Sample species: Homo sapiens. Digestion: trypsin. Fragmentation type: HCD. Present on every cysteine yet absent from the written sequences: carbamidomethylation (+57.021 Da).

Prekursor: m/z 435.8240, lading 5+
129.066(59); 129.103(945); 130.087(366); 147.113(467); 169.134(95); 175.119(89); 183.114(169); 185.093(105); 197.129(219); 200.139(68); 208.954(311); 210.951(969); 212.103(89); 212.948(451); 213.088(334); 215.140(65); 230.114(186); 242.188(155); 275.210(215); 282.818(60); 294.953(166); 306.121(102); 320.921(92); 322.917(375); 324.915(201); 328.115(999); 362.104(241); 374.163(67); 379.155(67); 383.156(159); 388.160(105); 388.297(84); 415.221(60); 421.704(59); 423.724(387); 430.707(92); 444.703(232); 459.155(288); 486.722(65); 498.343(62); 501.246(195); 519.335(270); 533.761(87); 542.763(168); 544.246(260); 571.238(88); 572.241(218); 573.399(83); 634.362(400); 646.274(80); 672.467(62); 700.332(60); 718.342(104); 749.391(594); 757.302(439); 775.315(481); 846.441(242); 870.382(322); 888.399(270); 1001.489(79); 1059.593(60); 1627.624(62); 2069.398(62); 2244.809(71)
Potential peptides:
#1 EGHQHGEILTQVPDDMLKK 99%
Mods: none
Chemical formula: C93H151N27O31S
Precursor mass error: +2.1 ppm
Cleavages seen: 11 of 18
Order not fixed by the main ion series: E1-G6, T10-V12
Marked peaks:
129.066(59) ?; 129.103(945) y1-H2O; 130.087(366) y1-NH3; 147.113(467) y1; 169.134(95) internal-VP-CO; 175.119(89) ?; 183.114(169) ?; 185.093(105) internal-PD-CO; 197.129(219) internal-VP; 200.139(68) ?; 208.954(311) ?; 210.951(969) ?; 212.103(89) internal-TQ-H2O; 212.948(451) ?; 213.088(334) internal-PD; 215.140(65) internal-LT; 230.114(186) internal-TQ; 242.188(155) internal-LK; 275.210(215) y2; 282.818(60) y7+++; 294.953(166) ?; 306.121(102) b3-H2O; 320.921(92) ?; 322.917(375) ?; 324.915(201) ?; 328.115(999) internal-PDD; 362.104(241) internal-DDM; 374.163(67) ?; 379.155(67) b7-H2O++; 383.156(159) ?; 388.160(105) b7++; 388.297(84) y3; 415.221(60) ?; 421.704(59) ?; 423.724(387) y7++; 430.707(92) ?; 444.703(232) b8++; 459.155(288) internal-PDDM; 486.722(65) ?; 498.343(62) ?; 501.246(195) b9++; 519.335(270) y4; 533.761(87) ?; 542.763(168) b10-H2O++; 544.246(260) ?; 571.238(88) b5-H2O; 572.241(218) internal-PDDML; 573.399(83) ?; 634.362(400) y5; 646.274(80) b6; 672.467(62) ?; 700.332(60) internal-PDDMLK; 718.342(104) ?; 749.391(594) y6; 757.302(439) b7-H2O; 775.315(481) b7; 846.441(242) y7; 870.382(322) b8-H2O; 888.399(270) b8; 1001.489(79) b9; 1059.593(60) ?; 1627.624(62) ?; 2069.398(62) ?; 2244.809(71) ?